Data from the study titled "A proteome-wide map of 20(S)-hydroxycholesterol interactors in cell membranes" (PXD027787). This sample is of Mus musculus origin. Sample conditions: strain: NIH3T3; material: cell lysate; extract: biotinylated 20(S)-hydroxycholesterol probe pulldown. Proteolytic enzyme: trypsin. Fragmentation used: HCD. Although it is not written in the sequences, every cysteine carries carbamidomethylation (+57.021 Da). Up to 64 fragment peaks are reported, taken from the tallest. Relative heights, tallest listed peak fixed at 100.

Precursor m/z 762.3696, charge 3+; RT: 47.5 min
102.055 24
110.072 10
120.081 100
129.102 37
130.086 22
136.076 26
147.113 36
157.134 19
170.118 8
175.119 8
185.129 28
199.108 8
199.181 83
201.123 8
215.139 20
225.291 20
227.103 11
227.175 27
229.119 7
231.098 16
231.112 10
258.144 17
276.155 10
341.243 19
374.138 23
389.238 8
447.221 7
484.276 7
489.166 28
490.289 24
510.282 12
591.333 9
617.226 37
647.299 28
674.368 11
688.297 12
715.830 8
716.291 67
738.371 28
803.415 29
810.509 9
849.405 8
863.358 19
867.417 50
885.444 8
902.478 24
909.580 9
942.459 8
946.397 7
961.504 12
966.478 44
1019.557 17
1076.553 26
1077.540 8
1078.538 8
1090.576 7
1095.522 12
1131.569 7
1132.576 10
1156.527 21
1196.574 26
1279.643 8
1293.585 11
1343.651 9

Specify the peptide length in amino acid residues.
19 residues.

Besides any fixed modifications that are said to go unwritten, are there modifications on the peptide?
Yes. Modification entry: oxidation on M5 and oxidation on M14.

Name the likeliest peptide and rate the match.
LIPEM[+15.9949]DQVFTEVEM[+15.9949]TTLEK, near certain, 99%

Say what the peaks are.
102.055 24 imm E
110.072 10 none
120.081 100 imm F
129.102 37 y(1)-H2O+
130.086 22 y(1)-NH3+
136.076 26 none
147.113 36 y(1)+
157.134 19 none
170.118 8 none
175.119 8 none
185.129 28 none
199.108 8 int. PE-CO
199.181 83 a(2)+
201.123 8 int. EV-CO
215.139 20 int. TL
225.291 20 none
227.103 11 int. PE
227.175 27 b(2)+
229.119 7 int. EV
231.098 16 int. TE
231.112 10 none
258.144 17 y(2)-H2O+
276.155 10 y(2)+
341.243 19 none
374.138 23 int. PEM[+15.9949]
389.238 8 y(3)+
447.221 7 none
484.276 7 none
489.166 28 int. PEM[+15.9949]D
490.289 24 y(4)+
510.282 12 none
591.333 9 y(5)+
617.226 37 int. PEM[+15.9949]DQ
647.299 28 none
674.368 11 y(6)-CH4SO+
688.297 12 none
715.830 8 none
716.291 67 int. PEM[+15.9949]DQV
738.371 28 y(6)+
803.415 29 y(7)-CH4SO+
810.509 9 none
849.405 8 y(7)-H2O+
863.358 19 none
867.417 50 y(7)+
885.444 8 none
902.478 24 y(8)-CH4SO+
909.580 9 none
942.459 8 b(8)+
946.397 7 none
961.504 12 none
966.478 44 y(8)+
1019.557 17 none
1076.553 26 none
1077.540 8 none
1078.538 8 none
1090.576 7 none
1095.522 12 y(9)+
1131.569 7 none
1132.576 10 y(10)-CH4SO+
1156.527 21 none
1196.574 26 y(10)+
1279.643 8 y(11)-CH4SO+
1293.585 11 none
1343.651 9 y(11)+